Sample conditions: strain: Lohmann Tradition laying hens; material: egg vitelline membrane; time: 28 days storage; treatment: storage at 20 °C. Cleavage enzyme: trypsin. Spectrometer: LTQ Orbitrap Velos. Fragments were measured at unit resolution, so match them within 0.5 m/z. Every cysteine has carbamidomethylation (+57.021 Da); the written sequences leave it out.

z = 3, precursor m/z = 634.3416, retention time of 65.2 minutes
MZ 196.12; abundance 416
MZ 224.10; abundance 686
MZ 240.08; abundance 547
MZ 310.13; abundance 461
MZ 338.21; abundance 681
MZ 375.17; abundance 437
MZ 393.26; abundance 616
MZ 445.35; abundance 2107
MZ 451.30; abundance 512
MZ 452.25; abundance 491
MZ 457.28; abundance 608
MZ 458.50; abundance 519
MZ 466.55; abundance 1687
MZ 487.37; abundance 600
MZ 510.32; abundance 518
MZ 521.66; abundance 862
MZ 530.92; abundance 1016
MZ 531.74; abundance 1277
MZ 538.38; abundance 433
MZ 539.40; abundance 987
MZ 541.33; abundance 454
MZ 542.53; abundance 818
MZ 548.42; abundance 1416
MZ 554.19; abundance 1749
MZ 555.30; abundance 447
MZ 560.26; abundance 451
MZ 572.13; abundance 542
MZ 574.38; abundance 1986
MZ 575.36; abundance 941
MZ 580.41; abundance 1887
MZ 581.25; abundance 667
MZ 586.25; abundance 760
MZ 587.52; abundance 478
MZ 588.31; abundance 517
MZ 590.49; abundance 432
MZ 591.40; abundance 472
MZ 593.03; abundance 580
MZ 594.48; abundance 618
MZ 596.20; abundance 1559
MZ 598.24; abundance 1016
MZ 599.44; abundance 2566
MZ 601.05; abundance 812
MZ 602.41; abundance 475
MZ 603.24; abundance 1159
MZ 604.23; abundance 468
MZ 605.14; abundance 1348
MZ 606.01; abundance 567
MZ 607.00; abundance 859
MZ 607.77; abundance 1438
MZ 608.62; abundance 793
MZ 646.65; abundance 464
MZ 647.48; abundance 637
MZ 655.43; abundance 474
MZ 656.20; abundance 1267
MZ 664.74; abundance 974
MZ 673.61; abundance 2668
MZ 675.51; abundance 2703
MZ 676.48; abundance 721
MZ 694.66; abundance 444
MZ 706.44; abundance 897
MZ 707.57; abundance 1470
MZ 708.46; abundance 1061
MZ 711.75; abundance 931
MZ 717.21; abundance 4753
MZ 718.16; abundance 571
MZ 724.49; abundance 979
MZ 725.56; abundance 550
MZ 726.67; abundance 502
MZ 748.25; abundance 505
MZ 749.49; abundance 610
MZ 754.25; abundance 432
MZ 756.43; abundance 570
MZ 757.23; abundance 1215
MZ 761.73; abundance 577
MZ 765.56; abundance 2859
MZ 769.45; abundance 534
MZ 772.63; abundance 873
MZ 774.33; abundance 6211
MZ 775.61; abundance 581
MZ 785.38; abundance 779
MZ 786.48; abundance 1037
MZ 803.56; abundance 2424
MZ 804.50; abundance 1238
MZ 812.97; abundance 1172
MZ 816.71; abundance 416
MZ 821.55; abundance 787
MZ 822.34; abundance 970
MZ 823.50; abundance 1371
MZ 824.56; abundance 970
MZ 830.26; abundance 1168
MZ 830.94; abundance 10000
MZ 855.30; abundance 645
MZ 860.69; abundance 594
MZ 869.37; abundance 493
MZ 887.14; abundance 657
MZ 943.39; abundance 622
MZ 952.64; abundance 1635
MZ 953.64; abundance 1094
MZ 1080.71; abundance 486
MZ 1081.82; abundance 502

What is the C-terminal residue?
It is lysine (K).

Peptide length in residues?
Number of residues: 16.

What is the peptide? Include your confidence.
- QLINSWVEKQTEGQIK (very high, 99%)

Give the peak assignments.
y13 2+ 774.33; y12 2+ 717.21; y6 675.51; y11 2+ 673.61; y7 803.56; y4 445.35; y5 574.38; y10 2+ 580.41; y14 3+ 554.19; y8 2+ 466.55; b7-H2O 823.50; b10-H2O 2+ 605.14; y7 13C 804.50; y7-NH3 786.48; y9 2+ 530.92; b5-NH3 539.40; b6-H2O 724.49; b11 2+ or y11-H2O 2+ 664.74; y5 13C 575.36; y6 13C 676.48; y15 2+ 887.14; b6-H2O 13C 725.56; b4-H2O 451.30; b5-H2O 538.38

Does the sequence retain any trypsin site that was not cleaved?
Cleavage was missed after K9, for a total of 1.

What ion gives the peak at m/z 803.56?
At m/z 803.56 the ion is y7, which denotes the last 7 residues (QTEGQIK), charge 1+.

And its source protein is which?
Ovalbumin-related protein X (SERPINB14C) (OVALX, A0A8V0YAS0), residues 203 to 218.

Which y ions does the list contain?
y4, y5, y6, y7, y8, y9, y10, y11, y12, y13, y14 and y15.